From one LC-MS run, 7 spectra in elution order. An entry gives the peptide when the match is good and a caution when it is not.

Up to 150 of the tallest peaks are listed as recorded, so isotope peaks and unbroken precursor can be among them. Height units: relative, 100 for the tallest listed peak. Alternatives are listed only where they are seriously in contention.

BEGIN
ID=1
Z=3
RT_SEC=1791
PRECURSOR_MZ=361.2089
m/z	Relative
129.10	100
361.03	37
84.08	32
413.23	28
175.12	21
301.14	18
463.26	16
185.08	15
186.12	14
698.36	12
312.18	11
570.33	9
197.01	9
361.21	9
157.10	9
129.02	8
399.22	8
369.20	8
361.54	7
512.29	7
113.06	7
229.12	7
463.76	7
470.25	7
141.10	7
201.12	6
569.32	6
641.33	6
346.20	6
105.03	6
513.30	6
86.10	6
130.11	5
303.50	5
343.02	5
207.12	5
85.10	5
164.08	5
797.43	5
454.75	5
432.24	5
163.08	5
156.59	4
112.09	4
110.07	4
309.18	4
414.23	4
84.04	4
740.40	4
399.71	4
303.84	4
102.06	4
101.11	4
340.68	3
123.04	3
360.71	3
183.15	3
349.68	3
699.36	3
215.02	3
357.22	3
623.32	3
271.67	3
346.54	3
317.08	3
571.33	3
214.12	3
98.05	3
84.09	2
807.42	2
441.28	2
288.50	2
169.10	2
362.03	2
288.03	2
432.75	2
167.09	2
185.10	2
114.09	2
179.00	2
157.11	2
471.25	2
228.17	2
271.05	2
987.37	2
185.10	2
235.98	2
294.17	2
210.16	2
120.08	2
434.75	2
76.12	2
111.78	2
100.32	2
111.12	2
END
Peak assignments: a2 = 129.10, Imm-K-NH3 = 84.08, y3 = 413.23, y1 = 175.12, y7++ = 463.26, y5 = 698.36, y2 = 312.18, b5 = 570.33, precursor+++ = 361.21, b2 = 157.10, y6++ = 399.22, precursor+++ isotope = 361.54, y4 = 512.29, y7++ isotope = 463.76, int. VT = 201.12, int. VKVE(+57.02) = 513.30, a2 isotope = 130.11, y3++ = 207.12, y6 = 797.43, y7-NH3++ = 454.75, y2++ = 156.59, Imm-R-NH3 = 112.09, Imm-H = 110.07, y7+++ = 309.18, y3 isotope = 414.23, y6++ isotope = 399.71, Imm-K = 101.11, y5-H2O++ = 340.68, y5++ = 349.68, y5 isotope = 699.36, b5 isotope = 571.33, y1-H2O = 157.11, int. VK = 228.17, y2-H2O = 294.17
Call: GVKVE(+57.02)VTHR [fair, 75%]; else none of these [speculative, 25%]

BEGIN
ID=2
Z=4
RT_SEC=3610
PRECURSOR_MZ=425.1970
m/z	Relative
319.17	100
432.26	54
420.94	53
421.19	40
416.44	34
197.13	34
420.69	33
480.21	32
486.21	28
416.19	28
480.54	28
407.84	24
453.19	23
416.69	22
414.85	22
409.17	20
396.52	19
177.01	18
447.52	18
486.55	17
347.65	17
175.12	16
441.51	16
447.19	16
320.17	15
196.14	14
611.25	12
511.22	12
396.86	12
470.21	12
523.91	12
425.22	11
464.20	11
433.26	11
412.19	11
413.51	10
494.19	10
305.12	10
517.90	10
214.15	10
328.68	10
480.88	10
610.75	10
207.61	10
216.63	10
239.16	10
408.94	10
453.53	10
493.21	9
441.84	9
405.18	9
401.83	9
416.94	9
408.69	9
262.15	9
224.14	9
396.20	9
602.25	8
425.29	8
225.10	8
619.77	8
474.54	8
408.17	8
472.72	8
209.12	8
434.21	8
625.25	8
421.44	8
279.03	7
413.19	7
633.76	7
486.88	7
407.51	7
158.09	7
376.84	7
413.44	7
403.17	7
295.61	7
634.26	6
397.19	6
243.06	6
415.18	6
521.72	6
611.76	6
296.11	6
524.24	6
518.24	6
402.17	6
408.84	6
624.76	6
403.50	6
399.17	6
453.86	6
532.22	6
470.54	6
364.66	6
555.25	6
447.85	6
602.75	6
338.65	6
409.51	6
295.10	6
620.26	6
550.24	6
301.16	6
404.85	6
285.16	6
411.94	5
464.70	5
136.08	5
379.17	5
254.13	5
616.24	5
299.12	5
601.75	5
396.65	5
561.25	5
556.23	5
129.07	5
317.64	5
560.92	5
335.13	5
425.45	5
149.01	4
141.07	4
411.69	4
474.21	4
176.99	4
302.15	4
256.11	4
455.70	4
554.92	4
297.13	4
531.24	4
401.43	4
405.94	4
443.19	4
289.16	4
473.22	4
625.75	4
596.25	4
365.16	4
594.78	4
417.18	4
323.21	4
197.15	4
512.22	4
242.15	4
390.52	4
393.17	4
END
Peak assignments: y3 = 319.17, y4 = 432.26, precursor-NH3++++ = 420.94, precursor-NH3++++ isotope = 421.19, precursor-H2O++++ = 420.69, y12+++ = 486.21, y11+++ = 453.19, y12+++ isotope = 486.55, y1 = 175.12, y3 isotope = 320.17, y13+++ = 523.91, b7++ = 464.20, y4 isotope = 433.26, b4 = 494.19, a2 = 214.15, y6++ = 328.68, y4++ = 216.63, y11+++ isotope = 453.53, y2 = 262.15, b2-H2O = 224.14, int. NYR = 434.21, b10-NH3++ = 625.25, precursor-NH3++++ 2nd isotope = 421.44, b10++ = 633.76, y12+++ 2nd isotope = 486.88, y1-NH3 = 158.09, b10++ isotope = 634.26, b8++ = 521.72, y13+++ isotope = 524.24, b10-H2O++ = 624.76, y11+++ 2nd isotope = 453.86, y3-H2O = 301.16, y5++ = 285.16, b7++ isotope = 464.70, Imm-Y = 136.08, b9-H2O++ = 556.23, y3-NH3 = 302.15, b7-NH3++ = 455.70, b10-NH3++ isotope = 625.75, b3-H2O = 323.21, b2 = 242.15
Call: QLVDNYRDSHLGSR plus a calcium ion in place of two protons (+37.947 Da), site not determined [good, 90%]

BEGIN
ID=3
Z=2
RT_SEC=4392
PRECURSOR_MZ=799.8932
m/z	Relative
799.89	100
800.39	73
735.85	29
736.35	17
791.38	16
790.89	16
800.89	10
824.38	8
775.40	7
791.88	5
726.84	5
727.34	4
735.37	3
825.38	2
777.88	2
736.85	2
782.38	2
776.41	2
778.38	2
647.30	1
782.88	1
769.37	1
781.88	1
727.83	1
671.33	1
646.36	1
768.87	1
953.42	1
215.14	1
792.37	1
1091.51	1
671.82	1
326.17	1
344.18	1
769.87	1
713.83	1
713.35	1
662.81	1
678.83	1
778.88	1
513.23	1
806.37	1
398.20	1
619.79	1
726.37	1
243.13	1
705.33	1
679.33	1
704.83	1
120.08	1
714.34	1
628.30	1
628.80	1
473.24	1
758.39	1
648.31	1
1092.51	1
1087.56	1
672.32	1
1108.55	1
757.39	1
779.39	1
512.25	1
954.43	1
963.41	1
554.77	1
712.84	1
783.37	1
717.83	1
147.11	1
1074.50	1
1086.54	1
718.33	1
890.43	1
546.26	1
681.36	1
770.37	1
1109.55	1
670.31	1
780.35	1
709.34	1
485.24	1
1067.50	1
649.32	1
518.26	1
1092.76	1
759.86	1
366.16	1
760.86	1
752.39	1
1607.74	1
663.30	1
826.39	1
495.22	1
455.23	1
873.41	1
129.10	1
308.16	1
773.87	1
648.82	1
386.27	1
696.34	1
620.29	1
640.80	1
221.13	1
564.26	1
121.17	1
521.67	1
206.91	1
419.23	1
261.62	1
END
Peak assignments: none
Call: unidentified

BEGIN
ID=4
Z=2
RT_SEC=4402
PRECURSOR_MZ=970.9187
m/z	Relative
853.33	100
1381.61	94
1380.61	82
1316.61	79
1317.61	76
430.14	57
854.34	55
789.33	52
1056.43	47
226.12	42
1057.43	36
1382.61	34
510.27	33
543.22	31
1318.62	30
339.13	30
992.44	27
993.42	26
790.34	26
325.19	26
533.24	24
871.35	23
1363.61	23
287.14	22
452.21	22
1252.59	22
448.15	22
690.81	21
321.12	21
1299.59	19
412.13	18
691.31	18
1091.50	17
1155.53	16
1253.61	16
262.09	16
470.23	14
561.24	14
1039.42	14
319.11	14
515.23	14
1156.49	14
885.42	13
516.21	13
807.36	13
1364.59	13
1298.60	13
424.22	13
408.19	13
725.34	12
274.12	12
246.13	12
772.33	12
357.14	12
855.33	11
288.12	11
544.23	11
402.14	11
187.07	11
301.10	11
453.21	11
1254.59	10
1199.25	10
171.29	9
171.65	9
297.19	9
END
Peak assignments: y11 isotope = 1381.61, y11 = 1380.61, y11-CH4SO = 1316.61, y11-CH4SO isotope = 1317.61, b4-H2O = 430.14, y8 = 1056.43, y8 isotope = 1057.43, y11 2nd isotope = 1382.61, int. PQVGQ = 510.27, b5-H2O = 543.22, y11-CH4SO 2nd isotope = 1318.62, int. PQV = 325.19, a5 = 533.24, y6 = 871.35, b4 = 448.15, y11++ = 690.81, y11++ isotope = 691.31, y9-CH4SO = 1091.50, b5 = 561.24, int. GTC(+57.02) = 319.11, b8 = 885.42, y3 = 408.19, b3 = 288.12, b5-H2O isotope = 544.23, b2 = 187.07, int. GTC(+57.02)-H2O = 301.10
Call: EGTC(+57.02)LPQVGQWNM(+31.99)M(+15.99)NK [speculative, 20%]; else EGTC(+57.02)LPQVGQW(+31.99)NMM(+15.99)NK [speculative, 20%]; else none of these [tentative, 60%]
Too few site-determining ions to place the modification firmly.

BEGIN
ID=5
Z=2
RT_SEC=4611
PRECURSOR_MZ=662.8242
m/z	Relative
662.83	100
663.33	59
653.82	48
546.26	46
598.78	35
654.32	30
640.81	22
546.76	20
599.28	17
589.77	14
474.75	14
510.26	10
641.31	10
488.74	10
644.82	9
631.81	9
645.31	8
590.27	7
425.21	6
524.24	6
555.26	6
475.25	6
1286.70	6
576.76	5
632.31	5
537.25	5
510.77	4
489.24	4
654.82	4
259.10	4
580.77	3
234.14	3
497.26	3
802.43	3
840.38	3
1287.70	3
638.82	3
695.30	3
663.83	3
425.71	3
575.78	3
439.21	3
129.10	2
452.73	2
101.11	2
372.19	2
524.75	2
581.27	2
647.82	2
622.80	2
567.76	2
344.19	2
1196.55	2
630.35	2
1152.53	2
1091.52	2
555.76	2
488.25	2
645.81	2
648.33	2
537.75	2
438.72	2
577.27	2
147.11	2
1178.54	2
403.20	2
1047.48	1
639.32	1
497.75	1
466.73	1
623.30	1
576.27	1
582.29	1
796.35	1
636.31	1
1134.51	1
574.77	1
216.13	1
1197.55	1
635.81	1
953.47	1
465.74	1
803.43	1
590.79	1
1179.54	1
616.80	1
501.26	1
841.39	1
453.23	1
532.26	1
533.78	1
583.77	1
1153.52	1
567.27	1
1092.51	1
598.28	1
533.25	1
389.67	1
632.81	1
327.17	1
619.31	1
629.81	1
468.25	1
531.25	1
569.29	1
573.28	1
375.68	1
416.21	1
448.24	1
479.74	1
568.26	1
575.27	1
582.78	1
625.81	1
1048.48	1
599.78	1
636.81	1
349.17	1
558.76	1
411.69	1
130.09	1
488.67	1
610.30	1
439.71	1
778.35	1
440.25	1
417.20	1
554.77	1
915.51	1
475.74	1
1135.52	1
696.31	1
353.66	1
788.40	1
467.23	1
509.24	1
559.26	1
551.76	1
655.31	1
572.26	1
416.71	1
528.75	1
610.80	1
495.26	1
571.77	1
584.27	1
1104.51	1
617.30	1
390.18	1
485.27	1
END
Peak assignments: none
Call: unassigned

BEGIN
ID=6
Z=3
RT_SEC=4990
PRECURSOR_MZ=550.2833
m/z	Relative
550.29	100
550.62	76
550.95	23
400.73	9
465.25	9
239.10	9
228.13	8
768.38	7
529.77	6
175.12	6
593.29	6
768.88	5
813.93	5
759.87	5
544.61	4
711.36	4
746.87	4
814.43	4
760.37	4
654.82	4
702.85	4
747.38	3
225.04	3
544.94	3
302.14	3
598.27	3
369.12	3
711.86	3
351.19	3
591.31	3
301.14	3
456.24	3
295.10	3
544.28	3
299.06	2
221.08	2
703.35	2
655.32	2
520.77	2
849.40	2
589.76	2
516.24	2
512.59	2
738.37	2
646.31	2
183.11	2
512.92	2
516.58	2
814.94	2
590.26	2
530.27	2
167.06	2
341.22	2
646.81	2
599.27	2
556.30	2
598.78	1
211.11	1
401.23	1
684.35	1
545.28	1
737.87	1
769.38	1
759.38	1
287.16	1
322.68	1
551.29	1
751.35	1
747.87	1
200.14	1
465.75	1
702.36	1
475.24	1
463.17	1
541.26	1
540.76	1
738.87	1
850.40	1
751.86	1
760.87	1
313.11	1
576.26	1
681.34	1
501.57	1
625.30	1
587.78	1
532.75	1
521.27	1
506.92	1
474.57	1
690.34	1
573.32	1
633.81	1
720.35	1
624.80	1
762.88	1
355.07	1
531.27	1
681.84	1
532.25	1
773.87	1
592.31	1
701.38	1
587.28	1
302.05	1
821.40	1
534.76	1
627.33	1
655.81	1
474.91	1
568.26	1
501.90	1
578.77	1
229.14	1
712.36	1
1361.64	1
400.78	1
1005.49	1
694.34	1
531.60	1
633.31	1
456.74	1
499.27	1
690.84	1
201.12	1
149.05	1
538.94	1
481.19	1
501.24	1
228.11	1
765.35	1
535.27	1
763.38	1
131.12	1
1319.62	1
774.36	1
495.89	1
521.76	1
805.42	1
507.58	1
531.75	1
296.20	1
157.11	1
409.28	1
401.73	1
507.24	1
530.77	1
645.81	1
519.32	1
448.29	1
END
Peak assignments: precursor+++ = 550.29, precursor+++ isotope = 550.62, precursor+++ 2nd isotope = 550.95, y8++ = 400.73, y9++ = 465.25, b2 = 228.13, y14++ = 768.38, y10++ = 529.77, y1 = 175.12, y14++ isotope = 768.88, y14-NH3++ = 759.87, precursor-NH3+++ = 544.61, y13++ = 711.36, y14-NH3++ isotope = 760.37, y12++ = 654.82, y13-NH3++ = 702.85, precursor-NH3+++ isotope = 544.94, y11++ = 598.27, y13++ isotope = 711.86, y7++ = 351.19, b5 = 591.31, y9-H2O++ = 456.24, precursor-H2O+++ = 544.28, y13-NH3++ isotope = 703.35, y12++ isotope = 655.32, y10-H2O++ = 520.77, b7 = 849.40, y11-NH3++ = 589.76, y14+++ = 512.59, y12-NH3++ = 646.31, y14+++ isotope = 512.92, y11-NH3++ isotope = 590.26, y10++ isotope = 530.27, b3 = 341.22, y12-NH3++ isotope = 646.81, y5-NH3 = 556.30, y11++ isotope = 598.78, b2-NH3 = 211.11, y8++ isotope = 401.23, y7-NH3 = 684.35, precursor-NH3+++ 2nd isotope = 545.28, b14++ = 737.87, y14++ 2nd isotope = 769.38, y14-H2O++ = 759.38, y5++ = 287.16, y6++ = 322.68, precursor+++ 3rd isotope = 551.29, a2 = 200.14, y9++ isotope = 465.75, b7 isotope = 850.40, y14-NH3++ 2nd isotope = 760.87, y10-H2O++ isotope = 521.27, y13+++ = 474.57, y5 = 573.32, b6 = 720.35, b5 isotope = 592.31, y7 = 701.38, a7 = 821.40, y6-NH3 = 627.33, y12++ 2nd isotope = 655.81, y13+++ isotope = 474.91, b2 isotope = 229.14, y13++ 2nd isotope = 712.36, b9 = 1005.49, y9-H2O++ isotope = 456.74, y4-NH3 = 499.27, y1-H2O = 157.11, y10++ 2nd isotope = 530.77, y12-H2O++ = 645.81
Call: INLLDEEVGAGGQRR, carrying a sodium ion in place of a proton (+21.982 Da) at an undetermined site [good, 90%]

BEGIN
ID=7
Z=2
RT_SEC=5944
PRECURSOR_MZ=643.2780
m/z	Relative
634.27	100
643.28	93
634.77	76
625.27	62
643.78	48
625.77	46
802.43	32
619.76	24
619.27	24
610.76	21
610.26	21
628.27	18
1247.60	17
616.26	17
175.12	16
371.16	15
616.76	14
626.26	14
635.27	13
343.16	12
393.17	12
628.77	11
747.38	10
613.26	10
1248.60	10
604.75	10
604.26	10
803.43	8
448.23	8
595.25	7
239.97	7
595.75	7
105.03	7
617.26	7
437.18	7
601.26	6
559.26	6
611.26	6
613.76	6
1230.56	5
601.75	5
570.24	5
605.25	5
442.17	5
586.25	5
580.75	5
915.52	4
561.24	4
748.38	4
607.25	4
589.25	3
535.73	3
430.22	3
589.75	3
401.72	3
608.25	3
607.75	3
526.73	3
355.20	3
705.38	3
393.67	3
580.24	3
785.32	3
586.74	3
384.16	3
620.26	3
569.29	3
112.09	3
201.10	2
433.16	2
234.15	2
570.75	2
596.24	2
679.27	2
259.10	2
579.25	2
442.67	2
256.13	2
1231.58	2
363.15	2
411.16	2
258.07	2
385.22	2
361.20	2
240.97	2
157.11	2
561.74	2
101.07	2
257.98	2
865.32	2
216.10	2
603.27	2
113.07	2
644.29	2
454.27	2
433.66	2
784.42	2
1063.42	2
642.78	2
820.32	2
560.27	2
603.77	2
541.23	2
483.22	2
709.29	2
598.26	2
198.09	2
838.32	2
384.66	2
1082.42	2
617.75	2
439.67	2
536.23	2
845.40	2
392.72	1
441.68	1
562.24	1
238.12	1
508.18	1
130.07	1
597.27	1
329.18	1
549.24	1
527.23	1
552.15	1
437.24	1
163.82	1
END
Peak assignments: precursor-H2O++ = 634.27, precursor++ = 643.28, precursor-H2O++ isotope = 634.77, precursor++ isotope = 643.78, y1 = 175.12, precursor-H2O++ 2nd isotope = 635.27, y6 = 747.38, y3 = 448.23, y4-H2O = 559.26, y10-H2O++ = 570.24, y7-NH3++ = 442.17, y6 isotope = 748.38, y9++ = 535.73, y3-H2O = 430.22, y9-H2O++ = 526.73, Imm-R-NH3 = 112.09, y10-H2O++ isotope = 570.75, y10++ = 579.25, y7-NH3++ isotope = 442.67, y2 = 361.20, y1-H2O = 157.11, a1 = 101.07, b2 = 216.10, b8-H2O = 820.32, b7 = 709.29, b2-H2O = 198.09, b8 = 838.32, y9++ isotope = 536.23, y7-H2O++ = 441.68, b3 = 329.18, y9-H2O++ isotope = 527.23
Call: QSLGDGLESWR with a calcium ion in place of two protons (+37.947 Da) (unlocalised) [fair, 75%]; else none of these [speculative, 25%]

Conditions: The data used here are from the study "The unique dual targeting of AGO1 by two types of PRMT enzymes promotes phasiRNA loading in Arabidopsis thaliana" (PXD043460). Sample: Arabidopsis thaliana. The study examines arginine methylation of the Arabidopsis silencing effector AGO1 and the PRMT enzymes responsible. An AGO1 protein band excised from SDS-PAGE was digested and analysed by LC-MS/MS to map symmetric and asymmetric arginine dimethylation sites. The sample: extract: in-gel trypsin digest. Digest: trypsin. MS/MS acquired on Q Exactive.